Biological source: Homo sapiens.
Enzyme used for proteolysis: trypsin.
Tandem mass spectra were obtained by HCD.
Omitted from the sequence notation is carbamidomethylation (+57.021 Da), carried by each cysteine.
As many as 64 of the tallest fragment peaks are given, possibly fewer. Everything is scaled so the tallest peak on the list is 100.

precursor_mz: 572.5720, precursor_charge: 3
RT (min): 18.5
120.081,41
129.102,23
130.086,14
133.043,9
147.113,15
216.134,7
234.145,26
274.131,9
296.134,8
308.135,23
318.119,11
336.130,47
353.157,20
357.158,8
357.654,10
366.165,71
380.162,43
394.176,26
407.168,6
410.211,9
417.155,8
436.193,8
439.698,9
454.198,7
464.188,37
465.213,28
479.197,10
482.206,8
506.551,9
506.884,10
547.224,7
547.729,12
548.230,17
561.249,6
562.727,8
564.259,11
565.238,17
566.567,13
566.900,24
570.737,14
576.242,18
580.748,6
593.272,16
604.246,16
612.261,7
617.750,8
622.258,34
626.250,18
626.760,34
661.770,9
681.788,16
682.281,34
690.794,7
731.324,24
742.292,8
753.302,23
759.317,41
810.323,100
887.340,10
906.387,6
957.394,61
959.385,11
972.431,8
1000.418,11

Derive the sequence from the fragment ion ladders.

The precursor at m/z 572.5720, charge 3+, has a neutral mass of 1714.694 Da.

Reading the y ions from the C-terminus, with water plus a proton (19.018) as the start:
y1 147.113: +128.095 = K
y2 234.145: +87.032 = S
y3 394.176: +160.031 = C(+57.02)
y4 465.213: +71.037 = A
y5 593.272: +128.059 = Q
y6 753.302: +160.030 = C(+57.02)
y7 810.323: +57.021 = G
y8 957.394: +147.071 = F
Between the last y ion and the whole peptide (MH+): 758.31 = an unread stretch

Stepping through the b ions from the N-terminus, beginning from a proton (1.007):
b 336.130: +335.123 = an unread stretch
b 464.188: +128.058 = Q
b 565.238: +101.050 = T
b 622.258: +57.020 = G
b 759.317: +137.059 = H
b 906.387: +147.070 = F

Sequence with mass gaps: [335.123 Da]QTGHFGCQACSK.

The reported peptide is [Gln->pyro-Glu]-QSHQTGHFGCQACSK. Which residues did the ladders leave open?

Gap 335.123 -> [Gln->pyro-Glu]-QSH (335.123)
Total: 1714.694 Da calculated, 1714.694 Da from the precursor.

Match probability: 99%
Ions assigned: 147.113 y1; 234.145 y2; 394.176 y3; 465.213 y4; 593.272 y5; 753.302 y6; 810.323 y7; 957.394 y8; 479.197 y8^2+; 547.729 y9^2+; 576.242 y10^2+; 626.760 y11^2+; 690.794 y12^2+; 506.551 y13^3+; 336.130 b3; 464.188 b4; 565.238 b5; 622.258 b6; 759.317 b7; 380.162 b7^2+; 906.387 b8; 482.206 b9^2+; 626.250 b11^2+; 661.770 b12^2+; 129.102 y1-H2O; 130.086 y1-NH3; 216.134 y2-H2O; 681.788 y12-H2O^2+; 682.281 y12-NH3^2+; 318.119 b3-H2O; 547.224 b5-H2O; 604.246 b6-H2O; 742.292 b7-NH3; 308.135 a3; 436.193 a4; 731.324 a7; 566.567 precursor-H2O^3+; 566.900 precursor-NH3^3+; 296.134 TGH internal; 353.157 SHQ internal; 417.155 GCQA internal; 120.081 F immonium; 133.043 C(cam) immonium; 506.884 y13^3+ isotope